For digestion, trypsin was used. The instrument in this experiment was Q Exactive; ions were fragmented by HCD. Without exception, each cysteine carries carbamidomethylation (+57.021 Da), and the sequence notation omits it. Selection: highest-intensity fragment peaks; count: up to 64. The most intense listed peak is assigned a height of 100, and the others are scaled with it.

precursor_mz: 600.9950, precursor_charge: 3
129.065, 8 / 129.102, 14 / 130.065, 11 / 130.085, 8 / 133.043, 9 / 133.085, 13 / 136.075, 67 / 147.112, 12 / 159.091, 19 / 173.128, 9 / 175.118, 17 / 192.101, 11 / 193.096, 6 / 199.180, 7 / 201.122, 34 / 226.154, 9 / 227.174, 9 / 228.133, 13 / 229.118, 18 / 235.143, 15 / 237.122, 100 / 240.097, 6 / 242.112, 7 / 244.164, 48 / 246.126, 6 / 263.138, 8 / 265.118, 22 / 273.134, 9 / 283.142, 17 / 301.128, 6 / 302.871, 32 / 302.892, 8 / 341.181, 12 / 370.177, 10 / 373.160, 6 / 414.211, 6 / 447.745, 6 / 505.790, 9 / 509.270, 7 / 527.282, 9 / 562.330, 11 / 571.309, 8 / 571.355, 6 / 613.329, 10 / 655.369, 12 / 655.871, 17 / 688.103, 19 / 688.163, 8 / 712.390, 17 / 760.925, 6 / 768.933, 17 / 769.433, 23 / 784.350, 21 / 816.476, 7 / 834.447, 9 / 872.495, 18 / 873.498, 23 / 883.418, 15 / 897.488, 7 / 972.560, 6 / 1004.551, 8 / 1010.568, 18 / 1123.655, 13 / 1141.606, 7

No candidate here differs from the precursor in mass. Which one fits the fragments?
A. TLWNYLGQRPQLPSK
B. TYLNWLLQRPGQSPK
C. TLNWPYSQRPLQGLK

B; TYLNWLLQRPGQSPK.

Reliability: very strong, 99%
Fragment matches:
129.10 y1-H2O
130.09 y1-NH3
136.08 imm Y
147.11 y1
159.09 imm W
199.18 internal-LL-CO
226.15 y2-H2O
227.17 internal-LL
228.13 internal-LN
237.12 a2
244.16 y2
265.12 b2
273.13 internal-NW-CO
301.13 internal-NW
414.21 internal-LNW
505.79 y9++
562.33 y10++
613.33 y6
655.37 y11++
655.87 y11++ iso1
712.39 y12++
768.93 y13++
769.43 y7
897.49 y8
1010.57 y9
1123.66 y10